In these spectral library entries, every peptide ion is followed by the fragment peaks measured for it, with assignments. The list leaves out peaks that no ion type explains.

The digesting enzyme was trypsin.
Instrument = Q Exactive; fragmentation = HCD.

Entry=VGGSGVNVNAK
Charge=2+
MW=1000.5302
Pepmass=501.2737
#m/z | Intensity (%) | Annotation
129.103 | 100 | a2
130.087 | 18 | y1-NH3
147.113 | 34 | y1
157.097 | 43 | b2
186.124 | 8 | a3
214.119 | 25 | b3
218.151 | 5 | y2
226.119 | 5 | internal SGV-H2O
244.130 | 4 | internal SGV
315.167 | 9 | y3-NH3
330.179 | 5 | a5
332.195 | 22 | y3
358.172 | 9 | b5
431.261 | 10 | y4
545.308 | 24 | y5
644.373 | 8 | y6
701.403 | 15 | y7
788.422 | 5 | y8
845.450 | 16 | y9
902.470 | 51 | y10
//
Conf.: 99%